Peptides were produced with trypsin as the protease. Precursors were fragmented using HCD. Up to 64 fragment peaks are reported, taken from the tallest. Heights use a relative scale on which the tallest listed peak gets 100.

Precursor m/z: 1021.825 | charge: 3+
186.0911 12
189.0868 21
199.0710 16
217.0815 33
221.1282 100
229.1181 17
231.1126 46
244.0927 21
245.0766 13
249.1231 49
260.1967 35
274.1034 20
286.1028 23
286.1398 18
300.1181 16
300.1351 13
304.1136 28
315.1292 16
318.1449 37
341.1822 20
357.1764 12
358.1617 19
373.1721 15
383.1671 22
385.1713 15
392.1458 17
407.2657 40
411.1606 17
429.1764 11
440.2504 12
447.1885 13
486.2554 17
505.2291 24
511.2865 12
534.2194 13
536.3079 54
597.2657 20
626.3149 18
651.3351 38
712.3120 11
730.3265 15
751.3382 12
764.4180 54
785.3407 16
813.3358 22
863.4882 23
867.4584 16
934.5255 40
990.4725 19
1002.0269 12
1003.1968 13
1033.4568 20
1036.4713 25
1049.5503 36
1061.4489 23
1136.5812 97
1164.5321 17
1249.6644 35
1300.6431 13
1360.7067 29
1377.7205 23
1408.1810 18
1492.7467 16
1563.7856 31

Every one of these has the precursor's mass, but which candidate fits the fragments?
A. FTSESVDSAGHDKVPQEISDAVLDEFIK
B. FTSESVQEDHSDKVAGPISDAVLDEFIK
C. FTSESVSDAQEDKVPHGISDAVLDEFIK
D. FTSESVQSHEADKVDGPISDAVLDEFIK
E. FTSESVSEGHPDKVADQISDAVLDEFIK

E (FTSESVSEGHPDKVADQISDAVLDEFIK).

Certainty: 0.90
Ions assigned:
mz,ion
260.1967,y2
407.2657,y3
536.3079,y4
651.3351,y5
764.4180,y6
863.4882,y7
934.5255,y8
1049.5503,y9
1136.5812,y10
1249.6644,y11
1377.7205,y12
1492.7467,y13
1563.7856,y14
1002.0269,y18(2+)
1408.1810,y26(2+)
249.1231,b2
1061.4489,b10
1360.7067,y12-NH3
231.1126,b2-H2O
318.1449,b3-H2O
447.1885,b4-H2O
534.2194,b5-H2O
221.1282,a2
1033.4568,a10
189.0868,internal TS
199.0710,internal SE-H2O
217.0815,internal SE
229.1181,internal LD
244.0927,internal DQ
245.0766,internal DE
274.1034,internal SEG
286.1028,internal SES-H2O
286.1398,internal VAD
304.1136,internal SES
315.1292,internal ADQ
341.1822,internal PDK
357.1764,internal DQI
358.1617,internal LDE
373.1721,internal VSEG
392.1458,internal DEF
411.1606,internal SEGH
440.2504,internal PDKV
505.2291,internal LDEF
511.2865,internal PDKVA
626.3149,internal PDKVAD